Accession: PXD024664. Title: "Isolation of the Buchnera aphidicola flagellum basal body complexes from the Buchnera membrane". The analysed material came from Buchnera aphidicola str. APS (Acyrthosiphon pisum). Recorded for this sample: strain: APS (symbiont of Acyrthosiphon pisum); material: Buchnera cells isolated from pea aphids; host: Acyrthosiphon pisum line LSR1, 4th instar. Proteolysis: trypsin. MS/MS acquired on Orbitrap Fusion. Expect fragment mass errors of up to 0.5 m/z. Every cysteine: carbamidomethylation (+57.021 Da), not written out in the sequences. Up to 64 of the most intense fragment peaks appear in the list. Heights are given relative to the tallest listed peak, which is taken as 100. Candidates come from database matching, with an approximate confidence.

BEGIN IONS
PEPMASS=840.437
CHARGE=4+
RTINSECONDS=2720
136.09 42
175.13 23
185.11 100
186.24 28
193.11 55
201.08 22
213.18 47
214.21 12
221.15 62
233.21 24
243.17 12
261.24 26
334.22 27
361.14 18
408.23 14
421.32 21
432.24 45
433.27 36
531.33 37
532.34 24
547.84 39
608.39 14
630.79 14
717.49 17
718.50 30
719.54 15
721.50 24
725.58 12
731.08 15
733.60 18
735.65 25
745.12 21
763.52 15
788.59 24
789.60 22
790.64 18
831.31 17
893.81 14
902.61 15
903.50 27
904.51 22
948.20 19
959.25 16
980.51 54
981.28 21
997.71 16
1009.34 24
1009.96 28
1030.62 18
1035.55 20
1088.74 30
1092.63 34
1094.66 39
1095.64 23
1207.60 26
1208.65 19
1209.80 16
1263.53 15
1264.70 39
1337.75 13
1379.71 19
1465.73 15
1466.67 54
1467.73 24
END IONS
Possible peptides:
1) GYLSPYFINKPETGIVELENPYILM(+15.99)ADKK, probability 99%
Modified residues: oxidation on M25; Elemental formula: C156H240N34O46S; Monoisotopic mass: 3357.7207 Da; Share of listed intensity explained: 32%; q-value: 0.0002; Source protein: Chaperonin GroEL (groEL, P25750); Location: 198-226; Precursor neutral mass: 3357.719 Da; Stretches of unproven order: G1-Y2, F7-K10, P11-L18, E19-N20, Y22-I23, M25-K29
Annotated peaks: 608.39 (y5); 721.50 (y6); 997.71 (y8); 1094.66 (y9); 547.84 (y9²⁺); 1337.75 (y11); 1088.74 (y19²⁺); 893.81 (y23³⁺); 948.20 (y24³⁺); 1009.34 (y26³⁺); 221.15 (b2); 334.22 (b3); 421.32 (b4); 193.11 (a2); 980.51 (y25³⁺ or y8-NH3); 1263.53 (b22²⁺ or b11-NH3); 136.09 (imm(Y)); 1095.64 (y9 13C)